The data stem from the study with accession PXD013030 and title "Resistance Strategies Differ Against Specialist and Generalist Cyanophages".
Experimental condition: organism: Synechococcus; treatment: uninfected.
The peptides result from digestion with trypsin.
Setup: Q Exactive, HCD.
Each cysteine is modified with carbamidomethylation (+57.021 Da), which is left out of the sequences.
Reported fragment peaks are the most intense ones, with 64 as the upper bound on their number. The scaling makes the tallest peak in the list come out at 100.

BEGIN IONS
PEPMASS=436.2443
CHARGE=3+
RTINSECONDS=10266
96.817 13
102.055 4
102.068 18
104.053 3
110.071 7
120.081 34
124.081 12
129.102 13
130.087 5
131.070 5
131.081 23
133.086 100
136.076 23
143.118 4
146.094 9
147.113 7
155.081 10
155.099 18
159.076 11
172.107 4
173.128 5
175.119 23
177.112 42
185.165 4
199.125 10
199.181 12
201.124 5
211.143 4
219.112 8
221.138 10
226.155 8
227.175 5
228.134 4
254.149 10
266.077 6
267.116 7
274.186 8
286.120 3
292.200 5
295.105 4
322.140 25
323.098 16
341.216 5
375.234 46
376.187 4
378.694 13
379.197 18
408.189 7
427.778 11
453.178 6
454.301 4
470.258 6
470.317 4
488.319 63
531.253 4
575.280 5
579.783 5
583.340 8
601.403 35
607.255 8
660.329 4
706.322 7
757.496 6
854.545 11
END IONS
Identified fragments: y1 at 175.119 | y2 at 274.186 | y3 at 375.234 | y4 at 488.319 | y5 at 601.403 | y7 at 757.496 | y8 at 854.545 | y8 2+ at 427.778 | b2 at 159.076 | b3 at 322.140 | b4 at 453.178 | b6 at 607.255 | b7 at 706.322 | y5-H2O 2+ at 292.200 | a2 at 131.081 | int(PGV) at 254.149 | int(MPG) at 286.120 | imm. M at 104.053 | imm. Y at 136.076
Call: SAYMPGVLLTVR
Confidence in the match: 0.99
Modified residues: none
Monoisotopic mass: 1305.7115 Da
Precursor error: -0.3 ppm
Explained intensity: 40%
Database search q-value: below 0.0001
Observed mass: 1305.711 Da